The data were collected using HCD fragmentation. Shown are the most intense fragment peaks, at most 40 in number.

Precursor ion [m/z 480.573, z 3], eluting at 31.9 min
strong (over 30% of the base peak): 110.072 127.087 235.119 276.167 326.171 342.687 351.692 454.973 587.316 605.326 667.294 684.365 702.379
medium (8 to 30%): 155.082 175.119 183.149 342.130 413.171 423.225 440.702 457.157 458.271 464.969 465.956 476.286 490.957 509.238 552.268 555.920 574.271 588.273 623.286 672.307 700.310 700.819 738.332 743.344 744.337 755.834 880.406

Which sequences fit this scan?
PIDPEDAPESITR 99%

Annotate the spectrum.
342.687	y6-H2O 2+
702.379	y6
276.167	y2
667.294	b6
351.692	y6 2+
326.171	b3
684.365	y6-H2O
605.326	y5
587.316	y5-H2O
342.130	int. DPE
552.268	b5
738.332	b7
457.157	int. DPED
476.286	y4
458.271	y4-H2O
183.149	a2
175.119	y1
423.225	b4
Probably co-isolated: GPPHQGPPMHHASGHDTR (4+, m/z 479.72): b2 155.082, b6 574.271, y6 672.307, y7 743.344, y8 880.406